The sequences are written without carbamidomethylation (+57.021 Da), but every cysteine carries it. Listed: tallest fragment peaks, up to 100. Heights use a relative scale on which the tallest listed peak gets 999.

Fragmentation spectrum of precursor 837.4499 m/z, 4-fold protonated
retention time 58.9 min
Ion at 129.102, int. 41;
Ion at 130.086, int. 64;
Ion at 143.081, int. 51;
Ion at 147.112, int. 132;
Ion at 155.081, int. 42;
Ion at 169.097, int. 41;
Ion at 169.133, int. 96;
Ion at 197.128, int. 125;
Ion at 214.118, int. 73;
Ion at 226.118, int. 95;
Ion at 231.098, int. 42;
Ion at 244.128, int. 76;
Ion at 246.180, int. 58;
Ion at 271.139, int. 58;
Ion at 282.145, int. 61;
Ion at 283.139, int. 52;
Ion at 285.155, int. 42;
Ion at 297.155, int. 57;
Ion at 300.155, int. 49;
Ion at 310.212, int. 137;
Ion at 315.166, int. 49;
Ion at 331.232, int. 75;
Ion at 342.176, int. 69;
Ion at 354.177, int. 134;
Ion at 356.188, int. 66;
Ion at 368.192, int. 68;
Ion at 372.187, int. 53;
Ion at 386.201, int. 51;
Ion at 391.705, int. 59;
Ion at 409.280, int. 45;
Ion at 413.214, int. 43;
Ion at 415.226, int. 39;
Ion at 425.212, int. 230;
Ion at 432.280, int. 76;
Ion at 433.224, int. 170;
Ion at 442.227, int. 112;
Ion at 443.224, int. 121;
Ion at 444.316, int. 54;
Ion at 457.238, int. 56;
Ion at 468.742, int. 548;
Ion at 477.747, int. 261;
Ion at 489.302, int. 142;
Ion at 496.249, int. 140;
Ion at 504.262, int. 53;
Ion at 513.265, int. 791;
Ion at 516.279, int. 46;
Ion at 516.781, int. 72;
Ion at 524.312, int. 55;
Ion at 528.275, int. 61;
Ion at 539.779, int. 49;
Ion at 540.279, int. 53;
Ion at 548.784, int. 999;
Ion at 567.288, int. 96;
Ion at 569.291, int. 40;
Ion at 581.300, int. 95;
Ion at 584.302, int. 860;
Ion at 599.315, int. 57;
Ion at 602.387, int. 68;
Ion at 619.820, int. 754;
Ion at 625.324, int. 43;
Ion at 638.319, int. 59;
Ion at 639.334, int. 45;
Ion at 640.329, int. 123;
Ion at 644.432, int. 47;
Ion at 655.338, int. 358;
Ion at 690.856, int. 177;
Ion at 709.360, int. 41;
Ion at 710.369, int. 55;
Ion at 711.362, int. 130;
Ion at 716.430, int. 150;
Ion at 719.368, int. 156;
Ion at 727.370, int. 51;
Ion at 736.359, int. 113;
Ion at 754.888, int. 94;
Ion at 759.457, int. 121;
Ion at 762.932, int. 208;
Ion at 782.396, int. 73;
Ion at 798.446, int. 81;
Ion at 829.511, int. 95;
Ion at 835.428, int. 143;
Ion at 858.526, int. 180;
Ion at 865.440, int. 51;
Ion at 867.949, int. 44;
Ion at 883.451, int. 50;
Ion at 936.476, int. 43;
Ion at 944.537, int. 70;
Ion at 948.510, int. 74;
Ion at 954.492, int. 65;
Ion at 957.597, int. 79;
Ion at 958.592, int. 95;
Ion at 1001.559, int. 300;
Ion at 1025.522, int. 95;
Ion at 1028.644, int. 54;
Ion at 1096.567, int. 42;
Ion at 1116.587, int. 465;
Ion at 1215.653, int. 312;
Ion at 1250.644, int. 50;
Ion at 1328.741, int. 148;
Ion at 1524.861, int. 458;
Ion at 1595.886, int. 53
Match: PTTPTAAAATAAAAAAAGAATAAPVLVDGDLNLGSVVK
Confidence: secure, 99%
Alternatives: none
Modifications: none; Molecular formula: C145H244N40O50; Precursor error: -2.2 ppm; Matched intensity: 33%; Source protein: Cartilage acidic protein 1 (CRTAC1, Q9NQ79); Taxon: Homo sapiens; Order taken from the database: P1-T3, P4-A6, A14-A22, P24-V25, S35-V36
Peak annotations:
m/z 129.102: y1-H2O
m/z 130.086: y1-NH3
m/z 147.112: y1
m/z 214.118: int(AAA)
m/z 226.118: int(TAA-H2O)
m/z 244.128: int(TAA)
m/z 246.180: y2
m/z 271.139: int(AAAG)
m/z 282.145: b3-H2O
m/z 285.155: int(NLG)
m/z 300.155: b3
m/z 310.212: int(PVL)
m/z 315.166: int(TAAA)
m/z 372.187: int(NLGS)
m/z 409.280: int(PVLV)
m/z 432.280: y4
m/z 489.302: y5
m/z 569.291: b6
m/z 602.387: y6
m/z 640.329: b7
m/z 711.362: b8
m/z 716.430: y7
m/z 762.932: y15++
m/z 782.396: b9
m/z 798.446: y16++
m/z 829.511: y8
m/z 865.440: b10-H2O
m/z 883.451: b10
m/z 936.476: b11-H2O
m/z 944.537: y9
m/z 954.492: b11
m/z 1001.559: y10
m/z 1025.522: b12
m/z 1096.567: b13
m/z 1116.587: y11
m/z 1215.653: y12
m/z 1328.741: y13
m/z 1524.861: y15
m/z 1595.886: y16

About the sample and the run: Taxonomy: Homo sapiens. Proteins were cut into peptides with trypsin. The technique used to fragment the peptides was HCD.